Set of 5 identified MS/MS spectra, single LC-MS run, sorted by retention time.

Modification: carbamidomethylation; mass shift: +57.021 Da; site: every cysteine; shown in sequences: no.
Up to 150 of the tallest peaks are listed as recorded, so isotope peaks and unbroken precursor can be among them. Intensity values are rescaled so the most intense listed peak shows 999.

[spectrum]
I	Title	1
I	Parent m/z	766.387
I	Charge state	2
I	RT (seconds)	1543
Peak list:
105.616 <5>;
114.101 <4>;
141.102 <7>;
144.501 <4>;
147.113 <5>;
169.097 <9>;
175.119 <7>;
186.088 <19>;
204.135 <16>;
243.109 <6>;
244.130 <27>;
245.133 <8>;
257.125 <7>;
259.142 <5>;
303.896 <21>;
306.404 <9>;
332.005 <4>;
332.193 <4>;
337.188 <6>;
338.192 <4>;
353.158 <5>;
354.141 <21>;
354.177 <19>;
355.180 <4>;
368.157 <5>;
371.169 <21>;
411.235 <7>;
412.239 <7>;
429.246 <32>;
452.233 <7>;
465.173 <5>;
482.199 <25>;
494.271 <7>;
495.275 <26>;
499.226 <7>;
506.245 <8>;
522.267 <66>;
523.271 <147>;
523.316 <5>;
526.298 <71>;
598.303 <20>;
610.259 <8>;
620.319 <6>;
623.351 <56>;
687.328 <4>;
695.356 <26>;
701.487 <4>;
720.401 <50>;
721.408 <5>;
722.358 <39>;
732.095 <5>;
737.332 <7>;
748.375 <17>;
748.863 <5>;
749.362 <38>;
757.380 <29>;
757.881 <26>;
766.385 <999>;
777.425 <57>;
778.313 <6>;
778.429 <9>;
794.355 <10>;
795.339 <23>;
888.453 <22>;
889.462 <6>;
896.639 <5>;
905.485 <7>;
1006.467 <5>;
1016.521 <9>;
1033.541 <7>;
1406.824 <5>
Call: QGGQQQQGPPPPQGK - 99%
Fragment annotation:
mz,ion
147.113,y(1)
186.088,b(2)
204.135,y(2)
243.109,b(3)
257.125,internal-QQ
332.193,y(3)
353.158,b(4)-H2O
354.141,b(4)-NH3
371.169,b(4)
411.235,y(4)-H2O
429.246,y(4)
482.199,b(5)-NH3
499.226,b(5)
526.298,y(5)
610.259,b(6)-NH3
623.351,y(6)
720.401,y(7)
721.408,y(7) isotope
737.332,b(7)-H2O
757.380,prec-H2O 2+
757.881,prec-H2O 2+ isotope
766.385,prec 2+
777.425,y(8)
778.429,y(8) isotope
794.355,b(8)-H2O
795.339,b(8)-NH3
888.453,y(9)-NH3
889.462,y(9)-NH3 isotope
905.485,y(9)
1006.467,b(10)
1016.521,y(10)-NH3
1033.541,y(10)

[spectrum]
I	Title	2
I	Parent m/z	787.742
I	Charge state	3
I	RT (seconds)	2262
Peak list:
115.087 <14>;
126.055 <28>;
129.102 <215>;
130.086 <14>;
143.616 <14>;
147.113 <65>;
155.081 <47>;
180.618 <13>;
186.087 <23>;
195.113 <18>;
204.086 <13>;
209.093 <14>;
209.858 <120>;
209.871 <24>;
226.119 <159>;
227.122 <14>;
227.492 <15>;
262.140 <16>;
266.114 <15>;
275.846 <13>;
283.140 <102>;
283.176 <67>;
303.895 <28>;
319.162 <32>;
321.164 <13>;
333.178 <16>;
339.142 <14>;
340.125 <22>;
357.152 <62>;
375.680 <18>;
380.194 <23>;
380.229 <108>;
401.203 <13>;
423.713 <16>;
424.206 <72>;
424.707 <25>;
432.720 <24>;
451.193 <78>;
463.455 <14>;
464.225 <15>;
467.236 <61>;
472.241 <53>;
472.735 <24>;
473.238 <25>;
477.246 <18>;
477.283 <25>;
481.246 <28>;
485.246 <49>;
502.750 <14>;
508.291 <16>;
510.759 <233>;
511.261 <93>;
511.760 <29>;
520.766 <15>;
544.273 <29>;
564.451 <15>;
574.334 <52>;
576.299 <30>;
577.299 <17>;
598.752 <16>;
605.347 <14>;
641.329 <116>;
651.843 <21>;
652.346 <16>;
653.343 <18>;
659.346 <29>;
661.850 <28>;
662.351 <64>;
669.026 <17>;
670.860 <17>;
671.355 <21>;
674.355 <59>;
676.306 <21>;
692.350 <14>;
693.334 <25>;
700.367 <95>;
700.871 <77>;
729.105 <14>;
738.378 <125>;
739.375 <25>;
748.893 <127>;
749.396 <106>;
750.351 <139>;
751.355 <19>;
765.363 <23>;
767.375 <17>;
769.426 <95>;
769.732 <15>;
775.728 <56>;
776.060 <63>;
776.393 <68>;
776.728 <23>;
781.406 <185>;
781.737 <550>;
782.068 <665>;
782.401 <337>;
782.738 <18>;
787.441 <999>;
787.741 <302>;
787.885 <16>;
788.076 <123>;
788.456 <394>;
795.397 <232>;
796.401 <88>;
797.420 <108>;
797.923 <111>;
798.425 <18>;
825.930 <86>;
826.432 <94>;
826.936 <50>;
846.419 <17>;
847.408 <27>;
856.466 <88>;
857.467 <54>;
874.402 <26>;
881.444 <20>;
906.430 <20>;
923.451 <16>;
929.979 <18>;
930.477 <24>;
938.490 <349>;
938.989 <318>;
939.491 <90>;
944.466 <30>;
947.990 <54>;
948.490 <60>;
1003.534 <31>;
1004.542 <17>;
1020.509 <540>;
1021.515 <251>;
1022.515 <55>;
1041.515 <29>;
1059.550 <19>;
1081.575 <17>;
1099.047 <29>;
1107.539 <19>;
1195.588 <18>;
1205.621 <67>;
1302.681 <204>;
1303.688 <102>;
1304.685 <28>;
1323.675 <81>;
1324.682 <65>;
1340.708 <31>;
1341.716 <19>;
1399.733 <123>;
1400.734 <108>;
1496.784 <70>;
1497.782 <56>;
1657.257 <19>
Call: QGGNKPQGPPPPGKPQGPPPQGDK as its M+1 isotope - 90%
Fragment annotation:
mz,ion
129.102,y(1)-H2O
130.086,y(1)-NH3
147.113,y(1)
155.081,internal-GP
186.087,b(2)
195.113,internal-PP
226.119,internal-PQ
227.122,internal-PQ isotope
262.140,y(2)
283.140,b(6)-NH3 2+
283.176,internal-PGK
319.162,y(3)
321.164,y(6) 2+
339.142,b(4)-H2O
340.125,b(4)-NH3
357.152,b(4)
375.680,b(8)-NH3 2+
380.194,internal-PQGP
380.229,internal-PPGK
423.713,b(9)-H2O 2+
424.206,b(9)-NH3 2+
424.707,b(9)-NH3 2+ isotope
432.720,b(9) 2+
467.236,b(5)-H2O
472.241,b(10)-H2O 2+
472.735,b(10)-NH3 2+
473.238,b(10)-NH3 2+ isotope
477.246,internal-PQGPP
477.283,internal-PPPGK
481.246,b(10) 2+
485.246,b(5)
508.291,internal-PGKPQ
510.759,y(10) 2+
511.261,y(10) 2+ isotope
511.760,y(10) 2+ 2nd isotope
520.766,b(11)-H2O 2+
544.273,y(5)
574.334,internal-PPPPGK
641.329,y(6)
651.843,y(13) 2+
652.346,y(13) 2+ isotope
661.850,b(14)-H2O 2+
662.351,b(14)-NH3 2+
670.860,b(14) 2+
671.355,b(14) 2+ isotope
692.350,b(7)-H2O
693.334,b(7)-NH3
700.367,y(14) 2+
700.871,y(14) 2+ isotope
738.378,y(7)
739.375,y(7) isotope
748.893,y(15) 2+
749.396,y(15) 2+ isotope
750.351,b(8)-NH3
751.355,b(8)-NH3 isotope
767.375,b(8)
781.406,prec-H2O 3+
781.737,prec-NH3 3+
782.068,prec-NH3 3+ isotope
782.401,prec-NH3 3+ 2nd isotope
782.738,prec-NH3 3+ 3rd isotope
795.397,y(8)
796.401,y(8) isotope
797.420,y(16) 2+
797.923,y(16) 2+ isotope
798.425,y(16) 2+ 2nd isotope
825.930,y(17) 2+
826.432,y(17) 2+ isotope
826.936,y(17) 2+ 2nd isotope
846.419,b(9)-H2O
847.408,b(9)-NH3
881.444,y(18)-NH3 2+
906.430,y(9)-NH3
923.451,y(9)
929.979,y(19)-NH3 2+
930.477,y(19)-NH3 2+ isotope
938.490,y(19) 2+
938.989,y(19) 2+ isotope
939.491,y(19) 2+ 2nd isotope
944.466,b(10)-NH3
1020.509,y(10)
1021.515,y(10) isotope
1022.515,y(10) 2nd isotope
1041.515,b(11)-NH3
1059.550,y(21) 2+
1099.047,b(23)-NH3 2+
1195.588,b(13)-NH3
1205.621,y(12)
1302.681,y(13)
1303.688,y(13) isotope
1304.685,y(13) 2nd isotope
1323.675,b(14)-NH3
1324.682,b(14)-NH3 isotope
1340.708,b(14)
1341.716,b(14) isotope
1399.733,y(14)
1400.734,y(14) isotope
1496.784,y(15)
1497.782,y(15) isotope

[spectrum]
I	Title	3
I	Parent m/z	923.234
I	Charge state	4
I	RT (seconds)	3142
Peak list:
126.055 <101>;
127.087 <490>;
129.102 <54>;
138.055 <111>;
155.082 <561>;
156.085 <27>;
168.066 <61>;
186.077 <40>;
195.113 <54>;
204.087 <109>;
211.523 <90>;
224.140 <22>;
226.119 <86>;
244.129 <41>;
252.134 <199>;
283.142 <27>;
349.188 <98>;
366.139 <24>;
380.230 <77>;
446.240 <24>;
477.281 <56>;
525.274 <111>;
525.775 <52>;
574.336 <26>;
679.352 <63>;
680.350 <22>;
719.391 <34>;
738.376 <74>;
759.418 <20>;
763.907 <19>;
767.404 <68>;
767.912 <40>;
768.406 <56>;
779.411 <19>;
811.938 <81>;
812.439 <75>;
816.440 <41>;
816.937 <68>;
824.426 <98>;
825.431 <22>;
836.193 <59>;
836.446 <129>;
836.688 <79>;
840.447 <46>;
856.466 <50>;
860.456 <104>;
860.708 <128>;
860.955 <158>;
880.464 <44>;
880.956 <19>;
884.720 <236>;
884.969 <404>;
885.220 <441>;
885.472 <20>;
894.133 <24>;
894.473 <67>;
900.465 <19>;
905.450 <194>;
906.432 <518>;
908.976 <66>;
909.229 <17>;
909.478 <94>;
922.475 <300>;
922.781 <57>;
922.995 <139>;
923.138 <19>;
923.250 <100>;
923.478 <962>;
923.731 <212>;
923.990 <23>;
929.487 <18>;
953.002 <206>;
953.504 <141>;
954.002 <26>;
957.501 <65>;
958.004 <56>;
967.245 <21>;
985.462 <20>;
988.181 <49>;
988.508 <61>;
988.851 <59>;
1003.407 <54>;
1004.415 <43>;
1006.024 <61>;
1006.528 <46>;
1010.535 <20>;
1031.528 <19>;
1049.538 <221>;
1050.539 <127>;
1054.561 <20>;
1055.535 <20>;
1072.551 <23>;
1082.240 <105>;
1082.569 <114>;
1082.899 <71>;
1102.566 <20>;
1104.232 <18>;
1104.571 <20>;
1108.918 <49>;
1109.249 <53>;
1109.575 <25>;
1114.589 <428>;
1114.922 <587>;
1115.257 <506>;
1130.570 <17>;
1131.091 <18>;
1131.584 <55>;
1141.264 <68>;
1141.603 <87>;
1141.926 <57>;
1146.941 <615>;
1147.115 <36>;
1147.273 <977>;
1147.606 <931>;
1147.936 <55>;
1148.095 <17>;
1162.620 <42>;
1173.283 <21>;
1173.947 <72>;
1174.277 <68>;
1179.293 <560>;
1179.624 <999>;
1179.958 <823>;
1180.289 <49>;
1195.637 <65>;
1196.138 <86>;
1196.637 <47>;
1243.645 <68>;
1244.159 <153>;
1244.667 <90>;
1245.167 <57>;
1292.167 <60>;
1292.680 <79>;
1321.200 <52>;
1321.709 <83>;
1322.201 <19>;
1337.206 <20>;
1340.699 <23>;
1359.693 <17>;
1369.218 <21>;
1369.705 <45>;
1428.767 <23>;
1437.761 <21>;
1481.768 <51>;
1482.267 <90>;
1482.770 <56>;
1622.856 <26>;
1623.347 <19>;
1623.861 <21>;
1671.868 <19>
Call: GPPPPPGKPQGPPPQGGNKPQGPPPPGKPQGPPPQGGSK - 90%
Fragment annotation:
mz,ion
127.087,a(2)
129.102,y(1)-H2O
155.082,b(2)
156.085,b(2) isotope
195.113,internal-PP
224.140,a(3)
226.119,internal-PQ
252.134,b(3)
283.142,internal-PQG
349.188,b(4)
380.230,internal-PPGK
446.240,b(5)
477.281,internal-PPPGK
525.274,y(11) 2+
525.775,y(11) 2+ isotope
574.336,internal-PPPPGK
767.404,y(8)
768.406,y(8) isotope
811.938,y(17) 2+
812.439,y(17) 2+ isotope
824.426,y(9)
825.431,y(9) isotope
840.447,y(18) 2+
860.456,y(36) 4+
860.708,y(36) 4+ isotope
860.955,y(36) 4+ 2nd isotope
884.720,y(37) 4+
884.969,b(19)-NH3 2+
885.472,b(19)-NH3 2+ isotope
894.133,y(28) 3+
894.473,y(28) 3+ isotope
908.976,y(38) 4+
909.229,y(38) 4+ isotope
953.002,y(20) 2+
953.504,y(20) 2+ isotope
954.002,y(20) 2+ 2nd isotope
988.181,y(31) 3+
988.508,y(31) 3+ isotope
988.851,y(31) 3+ 2nd isotope
1006.024,b(21) 2+
1006.528,b(21) 2+ isotope
1010.535,b(11)
1031.528,y(11)-H2O
1049.538,y(11)
1050.539,y(11) isotope
1082.240,y(34) 3+
1082.569,y(34) 3+ isotope
1082.899,y(34) 3+ 2nd isotope
1102.566,y(23) 2+
1114.589,y(35) 3+
1114.922,y(35) 3+ isotope
1115.257,y(35) 3+ 2nd isotope
1131.091,y(24) 2+
1131.584,b(24) 2+
1146.941,y(36) 3+
1147.273,y(36) 3+ isotope
1147.606,y(36) 3+ 2nd isotope
1147.936,y(36) 3+ 3rd isotope
1179.293,y(37) 3+
1179.624,y(37) 3+ isotope
1179.958,y(37) 3+ 2nd isotope
1180.289,y(37) 3+ 3rd isotope
1243.645,y(26) 2+
1292.167,y(27) 2+
1292.680,y(27) 2+ isotope
1321.200,b(28) 2+
1321.709,b(28) 2+ isotope
1322.201,b(28) 2+ 2nd isotope
1340.699,y(28) 2+
1369.218,y(29) 2+
1428.767,y(15)
1481.768,y(31) 2+
1482.267,y(31) 2+ isotope
1482.770,y(31) 2+ 2nd isotope
1622.856,y(17)
1623.861,y(17) isotope
1671.868,b(35) 2+

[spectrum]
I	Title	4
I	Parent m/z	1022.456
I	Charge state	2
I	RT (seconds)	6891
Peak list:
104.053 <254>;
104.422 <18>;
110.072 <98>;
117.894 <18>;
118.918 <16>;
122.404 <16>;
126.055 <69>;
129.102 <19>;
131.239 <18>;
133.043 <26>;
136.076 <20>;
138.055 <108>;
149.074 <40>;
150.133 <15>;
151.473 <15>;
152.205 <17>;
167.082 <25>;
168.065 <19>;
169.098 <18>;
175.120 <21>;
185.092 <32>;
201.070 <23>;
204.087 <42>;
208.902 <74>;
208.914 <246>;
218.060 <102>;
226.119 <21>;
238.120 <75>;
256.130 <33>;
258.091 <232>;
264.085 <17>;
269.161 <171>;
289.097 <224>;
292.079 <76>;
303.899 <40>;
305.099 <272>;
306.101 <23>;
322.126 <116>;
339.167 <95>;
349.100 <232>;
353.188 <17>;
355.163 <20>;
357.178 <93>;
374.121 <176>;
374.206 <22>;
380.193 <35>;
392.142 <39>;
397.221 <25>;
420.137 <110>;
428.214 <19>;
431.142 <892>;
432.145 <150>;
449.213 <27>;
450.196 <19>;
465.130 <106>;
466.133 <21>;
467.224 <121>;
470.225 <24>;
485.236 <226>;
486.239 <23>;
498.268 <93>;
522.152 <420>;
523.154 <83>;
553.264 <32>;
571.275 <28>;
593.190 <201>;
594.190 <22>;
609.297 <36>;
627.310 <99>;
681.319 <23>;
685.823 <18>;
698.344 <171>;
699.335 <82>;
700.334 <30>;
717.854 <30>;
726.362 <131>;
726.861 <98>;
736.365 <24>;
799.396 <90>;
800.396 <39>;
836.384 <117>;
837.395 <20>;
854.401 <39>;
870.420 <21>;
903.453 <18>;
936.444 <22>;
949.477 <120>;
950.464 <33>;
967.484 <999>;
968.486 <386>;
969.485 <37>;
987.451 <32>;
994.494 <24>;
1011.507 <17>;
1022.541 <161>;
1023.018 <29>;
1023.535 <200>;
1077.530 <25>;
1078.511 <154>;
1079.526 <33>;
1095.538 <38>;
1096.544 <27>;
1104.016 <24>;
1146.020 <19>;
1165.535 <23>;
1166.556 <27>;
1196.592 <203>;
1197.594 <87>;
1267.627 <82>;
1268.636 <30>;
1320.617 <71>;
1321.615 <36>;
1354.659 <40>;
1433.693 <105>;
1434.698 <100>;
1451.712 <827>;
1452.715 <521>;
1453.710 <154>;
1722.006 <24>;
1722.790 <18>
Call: (ac)-MMCGAPSATQPATAETQHI - 99%
Fragment annotation:
mz,ion
104.053,immonium M
110.072,immonium H
133.043,immonium C(cam)
167.082,internal-PS-H2O
169.098,internal-AP
185.092,internal-PS
218.060,internal-CG
226.119,internal-QP
238.120,internal-APS-H2O
256.130,internal-APS
264.085,internal-MC-CO
269.161,y(2)
289.097,internal-CGA
292.079,internal-MC
305.099,b(2)
306.101,b(2) isotope
349.100,internal-MCG
357.178,internal-PSAT
380.193,y(3)-NH3
397.221,y(3)
420.137,internal-MCGA
465.130,b(3)
466.133,b(3) isotope
470.225,internal-PATAE
485.236,internal-PSATQ
486.239,internal-PSATQ isotope
498.268,y(4)
522.152,b(4)
523.154,b(4) isotope
571.275,internal-PATAET
593.190,b(5)
594.190,b(5) isotope
609.297,y(5)-H2O
627.310,y(5)
681.319,y(6)-NH3
698.344,y(6)
717.854,y(14)-NH3 2+
726.362,y(14) 2+
726.861,y(14) 2+ isotope
799.396,y(7)
800.396,y(7) isotope
949.477,y(9)-H2O
950.464,y(9)-NH3
967.484,y(9)
968.486,y(9) isotope
969.485,y(9) 2nd isotope
1077.530,y(10)-H2O
1078.511,y(10)-NH3
1095.538,y(10)
1096.544,y(10) isotope
1196.592,y(11)
1197.594,y(11) isotope
1267.627,y(12)
1268.636,y(12) isotope
1354.659,y(13)
1433.693,y(14)-H2O
1434.698,y(14)-H2O isotope
1451.712,y(14)
1452.715,y(14) isotope
1453.710,y(14) 2nd isotope
1722.790,y(17)-NH3

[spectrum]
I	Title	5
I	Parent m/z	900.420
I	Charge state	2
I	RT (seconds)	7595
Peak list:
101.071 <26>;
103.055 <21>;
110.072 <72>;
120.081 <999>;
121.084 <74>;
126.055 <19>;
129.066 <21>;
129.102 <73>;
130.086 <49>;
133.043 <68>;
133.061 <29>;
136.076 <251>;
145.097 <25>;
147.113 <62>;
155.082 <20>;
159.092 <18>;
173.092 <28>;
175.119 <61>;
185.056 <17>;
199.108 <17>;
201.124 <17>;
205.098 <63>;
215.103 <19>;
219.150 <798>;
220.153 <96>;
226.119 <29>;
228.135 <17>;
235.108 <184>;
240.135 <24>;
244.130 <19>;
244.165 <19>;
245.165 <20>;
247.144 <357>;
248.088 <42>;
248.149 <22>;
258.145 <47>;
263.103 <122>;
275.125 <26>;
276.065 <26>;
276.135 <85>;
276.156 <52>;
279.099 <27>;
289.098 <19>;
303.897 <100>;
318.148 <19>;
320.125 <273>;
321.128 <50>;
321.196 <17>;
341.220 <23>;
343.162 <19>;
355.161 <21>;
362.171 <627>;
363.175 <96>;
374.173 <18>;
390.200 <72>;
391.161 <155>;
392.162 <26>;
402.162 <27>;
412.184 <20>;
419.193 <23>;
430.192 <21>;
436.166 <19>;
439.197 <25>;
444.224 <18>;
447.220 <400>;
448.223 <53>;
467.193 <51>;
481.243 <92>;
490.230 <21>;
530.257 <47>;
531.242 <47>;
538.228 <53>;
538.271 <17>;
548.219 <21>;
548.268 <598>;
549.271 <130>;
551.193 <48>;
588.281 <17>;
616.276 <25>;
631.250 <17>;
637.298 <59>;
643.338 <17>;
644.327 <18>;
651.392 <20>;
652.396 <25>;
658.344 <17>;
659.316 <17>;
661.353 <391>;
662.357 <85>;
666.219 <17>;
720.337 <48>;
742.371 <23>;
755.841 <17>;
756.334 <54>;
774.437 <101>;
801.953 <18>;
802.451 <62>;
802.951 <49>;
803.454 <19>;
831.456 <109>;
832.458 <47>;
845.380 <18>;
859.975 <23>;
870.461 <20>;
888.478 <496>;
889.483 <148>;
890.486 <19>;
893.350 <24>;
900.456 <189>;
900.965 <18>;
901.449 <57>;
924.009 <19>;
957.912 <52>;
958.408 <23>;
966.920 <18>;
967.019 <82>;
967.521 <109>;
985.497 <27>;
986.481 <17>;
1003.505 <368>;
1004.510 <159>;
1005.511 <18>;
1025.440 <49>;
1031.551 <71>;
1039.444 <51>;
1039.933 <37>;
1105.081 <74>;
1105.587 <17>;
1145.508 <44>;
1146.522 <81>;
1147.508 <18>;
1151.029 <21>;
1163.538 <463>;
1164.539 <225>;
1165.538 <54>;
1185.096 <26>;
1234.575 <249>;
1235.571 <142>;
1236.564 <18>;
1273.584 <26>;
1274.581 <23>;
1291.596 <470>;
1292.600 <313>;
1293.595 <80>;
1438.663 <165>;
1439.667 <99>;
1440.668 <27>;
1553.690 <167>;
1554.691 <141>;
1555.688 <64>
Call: FVDFGACDGGLLTGNEK - 99%
Fragment annotation:
mz,ion
101.071,internal-GA-CO
120.081,immonium F
121.084,immonium F isotope
129.066,internal-GA
129.102,y(1)-H2O
130.086,y(1)-NH3
133.043,immonium C(cam)
147.113,y(1)
205.098,internal-FG
215.103,internal-VD
219.150,a(2)
220.153,a(2) isotope
228.135,internal-GGL
235.108,internal-DF-CO
247.144,b(2)
248.149,b(2) isotope
258.145,y(2)-H2O
263.103,internal-DF
276.065,internal-CD
276.135,internal-FGA
276.156,y(2)
289.098,internal-GAC
320.125,internal-DFG
321.128,internal-DFG isotope
341.220,internal-GGLL
343.162,internal-DGGL
362.171,b(3)
363.175,b(3) isotope
390.200,y(3)
391.161,internal-DFGA
392.162,internal-DFGA isotope
402.162,internal-TGNE
419.193,internal-VDFG
430.192,y(4)-NH3
436.166,internal-FGAC
447.220,y(4)
448.223,y(4) isotope
530.257,y(5)-H2O
531.242,y(5)-NH3
548.268,y(5)
549.271,y(5) isotope
637.298,b(6)
643.338,y(6)-H2O
644.327,y(6)-NH3
661.353,y(6)
662.357,y(6) isotope
774.437,y(7)
831.456,y(8)
832.458,y(8) isotope
870.461,y(9)-H2O
888.478,y(9)
889.483,y(9) isotope
890.486,y(9) 2nd isotope
985.497,y(10)-H2O
986.481,y(10)-NH3
1003.505,y(10)
1004.510,y(10) isotope
1005.511,y(10) 2nd isotope
1163.538,y(11)
1164.539,y(11) isotope
1165.538,y(11) 2nd isotope
1234.575,y(12)
1235.571,y(12) isotope
1236.564,y(12) 2nd isotope
1273.584,y(13)-H2O
1274.581,y(13)-H2O isotope
1291.596,y(13)
1292.600,y(13) isotope
1293.595,y(13) 2nd isotope
1438.663,y(14)
1439.667,y(14) isotope
1440.668,y(14) 2nd isotope
1553.690,y(15)
1554.691,y(15) isotope
1555.688,y(15) 2nd isotope

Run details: The sample under study is from Homo sapiens. Recorded for this sample: material: stimulated saliva; extract: LysC and trypsin digest; method: nano-LC C18 reversed phase, Q Exactive HF, top12 DDA HCD. The technique used to fragment the peptides was HCD.